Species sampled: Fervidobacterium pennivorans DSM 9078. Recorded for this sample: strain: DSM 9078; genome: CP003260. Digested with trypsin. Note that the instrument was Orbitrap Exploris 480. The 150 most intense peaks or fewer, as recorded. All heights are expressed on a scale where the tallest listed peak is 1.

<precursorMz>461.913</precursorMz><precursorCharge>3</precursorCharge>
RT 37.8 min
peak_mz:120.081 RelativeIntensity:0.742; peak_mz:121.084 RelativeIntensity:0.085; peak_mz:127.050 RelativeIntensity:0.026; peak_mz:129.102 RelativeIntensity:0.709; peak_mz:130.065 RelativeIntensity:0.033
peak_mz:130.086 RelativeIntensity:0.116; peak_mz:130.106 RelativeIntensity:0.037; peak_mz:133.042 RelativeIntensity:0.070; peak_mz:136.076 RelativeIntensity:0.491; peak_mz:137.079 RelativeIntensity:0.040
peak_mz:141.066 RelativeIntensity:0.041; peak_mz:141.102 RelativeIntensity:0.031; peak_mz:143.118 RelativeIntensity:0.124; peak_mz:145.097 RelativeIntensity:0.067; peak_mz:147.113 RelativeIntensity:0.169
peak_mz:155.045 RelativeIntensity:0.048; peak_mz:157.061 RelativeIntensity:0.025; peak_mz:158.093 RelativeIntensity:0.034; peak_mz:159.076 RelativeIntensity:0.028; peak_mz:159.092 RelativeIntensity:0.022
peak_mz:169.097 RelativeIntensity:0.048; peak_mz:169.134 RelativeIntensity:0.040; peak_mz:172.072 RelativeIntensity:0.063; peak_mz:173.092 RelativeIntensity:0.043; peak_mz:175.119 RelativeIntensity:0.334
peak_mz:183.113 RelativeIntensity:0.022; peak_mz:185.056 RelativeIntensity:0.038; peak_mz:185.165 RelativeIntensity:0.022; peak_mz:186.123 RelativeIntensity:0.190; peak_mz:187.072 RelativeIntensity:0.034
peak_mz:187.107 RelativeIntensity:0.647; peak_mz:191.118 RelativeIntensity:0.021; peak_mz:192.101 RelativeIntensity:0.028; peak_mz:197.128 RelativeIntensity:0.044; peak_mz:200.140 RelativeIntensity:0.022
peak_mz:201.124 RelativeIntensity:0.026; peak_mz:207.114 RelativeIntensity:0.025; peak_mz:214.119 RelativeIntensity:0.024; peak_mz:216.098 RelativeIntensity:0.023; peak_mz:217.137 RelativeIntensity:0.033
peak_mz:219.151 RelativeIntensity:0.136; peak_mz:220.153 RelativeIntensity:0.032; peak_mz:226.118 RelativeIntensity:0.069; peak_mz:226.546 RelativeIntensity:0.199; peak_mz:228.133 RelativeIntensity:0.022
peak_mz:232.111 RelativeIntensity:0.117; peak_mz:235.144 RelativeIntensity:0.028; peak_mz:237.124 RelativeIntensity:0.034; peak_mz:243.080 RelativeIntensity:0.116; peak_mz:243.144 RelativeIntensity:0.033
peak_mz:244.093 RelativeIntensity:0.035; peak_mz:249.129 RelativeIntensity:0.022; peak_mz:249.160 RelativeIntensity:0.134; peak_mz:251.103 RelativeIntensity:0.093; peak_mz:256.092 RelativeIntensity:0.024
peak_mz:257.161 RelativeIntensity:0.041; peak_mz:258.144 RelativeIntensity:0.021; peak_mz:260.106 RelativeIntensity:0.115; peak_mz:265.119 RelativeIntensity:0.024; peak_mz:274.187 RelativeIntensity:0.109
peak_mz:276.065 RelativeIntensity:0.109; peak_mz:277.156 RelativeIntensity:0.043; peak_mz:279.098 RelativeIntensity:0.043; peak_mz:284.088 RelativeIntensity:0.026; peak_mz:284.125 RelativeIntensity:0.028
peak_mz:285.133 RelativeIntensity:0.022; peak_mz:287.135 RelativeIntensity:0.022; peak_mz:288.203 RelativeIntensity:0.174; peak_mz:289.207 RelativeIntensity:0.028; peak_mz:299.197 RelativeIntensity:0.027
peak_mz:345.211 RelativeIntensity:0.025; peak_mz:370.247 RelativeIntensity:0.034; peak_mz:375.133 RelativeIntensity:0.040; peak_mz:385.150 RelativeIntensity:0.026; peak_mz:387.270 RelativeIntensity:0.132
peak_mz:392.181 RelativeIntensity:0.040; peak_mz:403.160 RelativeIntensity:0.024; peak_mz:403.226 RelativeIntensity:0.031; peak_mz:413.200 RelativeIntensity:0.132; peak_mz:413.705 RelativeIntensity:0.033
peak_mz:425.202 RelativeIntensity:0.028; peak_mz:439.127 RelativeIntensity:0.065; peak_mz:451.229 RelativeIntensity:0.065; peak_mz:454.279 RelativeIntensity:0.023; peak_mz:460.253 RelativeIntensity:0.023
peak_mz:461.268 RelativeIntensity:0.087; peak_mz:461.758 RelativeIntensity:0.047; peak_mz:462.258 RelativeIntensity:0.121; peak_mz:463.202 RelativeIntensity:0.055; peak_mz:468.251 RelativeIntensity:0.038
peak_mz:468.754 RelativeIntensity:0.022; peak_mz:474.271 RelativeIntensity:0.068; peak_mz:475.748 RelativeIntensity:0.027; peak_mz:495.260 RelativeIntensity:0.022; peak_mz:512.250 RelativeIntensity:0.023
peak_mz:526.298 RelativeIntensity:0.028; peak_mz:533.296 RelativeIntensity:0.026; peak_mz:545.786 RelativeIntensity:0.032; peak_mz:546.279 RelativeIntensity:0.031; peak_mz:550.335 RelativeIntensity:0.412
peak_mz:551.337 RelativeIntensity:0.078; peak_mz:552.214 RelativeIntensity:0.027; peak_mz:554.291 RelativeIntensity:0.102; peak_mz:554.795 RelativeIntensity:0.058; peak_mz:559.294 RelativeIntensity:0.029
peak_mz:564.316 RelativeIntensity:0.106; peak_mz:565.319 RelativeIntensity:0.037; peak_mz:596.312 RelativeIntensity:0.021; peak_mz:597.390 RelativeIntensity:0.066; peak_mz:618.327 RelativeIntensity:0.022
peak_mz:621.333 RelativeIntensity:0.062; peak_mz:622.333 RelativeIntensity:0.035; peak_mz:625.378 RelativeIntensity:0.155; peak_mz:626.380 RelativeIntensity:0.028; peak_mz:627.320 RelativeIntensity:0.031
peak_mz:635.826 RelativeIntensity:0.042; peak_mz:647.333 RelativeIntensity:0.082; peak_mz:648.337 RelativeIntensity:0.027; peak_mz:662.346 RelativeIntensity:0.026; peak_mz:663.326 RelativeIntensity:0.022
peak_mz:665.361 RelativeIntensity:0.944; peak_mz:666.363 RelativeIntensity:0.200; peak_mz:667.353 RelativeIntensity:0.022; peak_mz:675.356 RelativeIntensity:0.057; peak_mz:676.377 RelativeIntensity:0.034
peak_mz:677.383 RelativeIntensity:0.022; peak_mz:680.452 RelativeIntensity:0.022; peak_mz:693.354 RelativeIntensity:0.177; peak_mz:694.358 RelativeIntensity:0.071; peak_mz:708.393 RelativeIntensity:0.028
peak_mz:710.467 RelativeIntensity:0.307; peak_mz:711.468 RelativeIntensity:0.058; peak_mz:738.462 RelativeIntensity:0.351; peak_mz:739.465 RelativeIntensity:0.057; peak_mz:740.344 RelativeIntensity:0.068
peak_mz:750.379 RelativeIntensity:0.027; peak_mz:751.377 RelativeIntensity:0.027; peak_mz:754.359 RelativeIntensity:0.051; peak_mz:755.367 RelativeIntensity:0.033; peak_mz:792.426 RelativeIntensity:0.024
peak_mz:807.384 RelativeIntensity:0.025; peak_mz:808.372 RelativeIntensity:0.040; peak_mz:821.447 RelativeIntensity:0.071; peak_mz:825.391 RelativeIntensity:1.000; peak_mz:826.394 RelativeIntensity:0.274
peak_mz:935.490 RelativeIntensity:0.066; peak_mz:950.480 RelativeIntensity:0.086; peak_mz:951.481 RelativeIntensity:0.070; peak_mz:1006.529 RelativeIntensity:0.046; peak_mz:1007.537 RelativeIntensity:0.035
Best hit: IYTANKEIFER
Posterior probability: 99%
Next best: none in contention
Theoretical neutral mass: 1382.7194 Da
Bonds covered: 9 of 10
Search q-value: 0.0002
Protein match: 2-oxoacid:ferredoxin oxidoreductase, gamma subunit (Ferpe_0302, H9UAA0)
Position in protein: 175-185
Observed mass: 1382.717 Da
Order not fixed by the main ion series: F9-E10
Identified fragments:
120.08	imm F
121.08	imm F 13C
136.08	imm Y
137.08	imm Y 13C
158.09	y1-NH3+
175.12	y1+
226.12	y3++
249.16	a2+
277.16	b2+
287.14	y2-NH3+
451.23	y3+
468.25	y7++
468.75	y7++ 13C
495.26	y8-NH3++
545.79	y9-NH3++
554.29	y9++
554.80	y9++ 13C
564.32	y4+
565.32	y4+ 13C
596.31	b10-H2O++
627.32	y10-NH3++
635.83	y10++
693.35	y5+
694.36	y5+ 13C
821.45	y6+
935.49	y7+
1006.53	y8+
1007.54	y8+ 13C
Apparently also in the isolation window: VC(+57.02)DYLVR (2+, m/z 462.73): b2+ 260.11, y2+ 274.19, b3+ 375.13, y3+ 387.27, y4+ 550.34, y5+ 665.36, y6+ 825.39